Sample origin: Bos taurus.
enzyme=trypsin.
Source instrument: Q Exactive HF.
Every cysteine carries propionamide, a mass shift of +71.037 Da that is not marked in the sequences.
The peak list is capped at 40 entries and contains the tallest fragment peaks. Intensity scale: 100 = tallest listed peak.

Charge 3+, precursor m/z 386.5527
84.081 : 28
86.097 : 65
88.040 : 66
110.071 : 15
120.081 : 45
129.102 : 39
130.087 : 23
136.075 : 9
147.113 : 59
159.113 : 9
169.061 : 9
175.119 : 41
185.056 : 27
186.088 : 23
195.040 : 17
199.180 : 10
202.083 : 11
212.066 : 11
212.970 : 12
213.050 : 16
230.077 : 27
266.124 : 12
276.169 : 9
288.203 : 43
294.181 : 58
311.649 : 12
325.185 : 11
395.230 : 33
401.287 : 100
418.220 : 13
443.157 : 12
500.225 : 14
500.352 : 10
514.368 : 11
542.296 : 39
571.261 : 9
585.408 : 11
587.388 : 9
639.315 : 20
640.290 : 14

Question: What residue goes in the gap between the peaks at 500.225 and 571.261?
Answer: It works out to 71.036, which fits alanine (A) (residue mass 71.037).

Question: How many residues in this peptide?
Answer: Its length is 11 residues.

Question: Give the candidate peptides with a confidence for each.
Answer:
1. AGHYAASVIIR, probability 99%

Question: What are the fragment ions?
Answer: 175.119 y1; 288.203 y2; 401.287 y3; 500.352 y4; 587.388 y5; 266.124 b3; 500.225 b5; 571.261 b6; 86.097 imm(L/I); 110.071 imm(H); 136.075 imm(Y)

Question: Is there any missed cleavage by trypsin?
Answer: No.

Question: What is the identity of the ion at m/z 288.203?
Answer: m/z 288.203 is assigned as y2, that is, the last 2 residues (IR), charge 1+.